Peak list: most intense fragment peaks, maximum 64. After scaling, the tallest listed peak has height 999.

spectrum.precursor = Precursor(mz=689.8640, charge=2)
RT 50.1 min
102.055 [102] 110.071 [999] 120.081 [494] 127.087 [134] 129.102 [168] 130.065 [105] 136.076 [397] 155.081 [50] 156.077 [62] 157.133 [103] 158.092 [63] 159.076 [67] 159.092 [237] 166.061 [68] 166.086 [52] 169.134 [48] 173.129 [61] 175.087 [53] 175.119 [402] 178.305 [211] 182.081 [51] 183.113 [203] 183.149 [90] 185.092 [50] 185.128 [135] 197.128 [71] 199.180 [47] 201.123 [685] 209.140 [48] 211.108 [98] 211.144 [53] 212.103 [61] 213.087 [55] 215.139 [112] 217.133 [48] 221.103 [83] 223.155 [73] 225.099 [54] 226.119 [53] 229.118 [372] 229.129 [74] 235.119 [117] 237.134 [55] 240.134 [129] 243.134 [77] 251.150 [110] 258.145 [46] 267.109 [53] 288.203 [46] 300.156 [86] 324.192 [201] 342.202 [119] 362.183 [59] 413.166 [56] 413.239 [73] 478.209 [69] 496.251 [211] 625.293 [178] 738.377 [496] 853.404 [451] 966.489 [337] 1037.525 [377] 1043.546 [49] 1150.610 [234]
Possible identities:
  EVLALDIESYAR (near certain)
Molecular formula: C61H99N15O21
Calculated mass: 1377.7140 Da
Mass error: -0.4 ppm
Share of listed intensity explained: 54%
Protein: Uncharacterized protein (O3P69_020169, A0AAW0TK34)
Species: Scylla paramamosain
Residues whose order the peaks leave open: E1-V2, S9-A11
Annotated peaks:
201.123: a2
738.377: y6
853.404: y7
175.119: y1
136.076: imm. Y
1037.525: y9
229.118: b2
966.489: y8
1150.610: y10
496.251: y4
324.192: b3-H2O
625.293: y5
185.128: int(LA)
342.202: b3
215.139: int(IE-CO)
157.133: int(LA-CO)
102.055: a1
211.108: b2-H2O
300.156: int(ALD)
243.134: int(IE)
229.129: y2-NH3
413.239: b4
158.092: y1-NH3

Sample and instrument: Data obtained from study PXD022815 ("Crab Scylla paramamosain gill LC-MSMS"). Organism of origin: Scylla paramamosain. Label-free proteomics of mud crab gills to study responses to low (5 ppt) and high (33 ppt) salinity compared with 25 ppt control, after 6 hours and 10 days of exposure. Three individuals per group were sampled. Protease for the digest: trypsin. The instrument was Orbitrap Fusion Lumos, and the fragmentation method was HCD.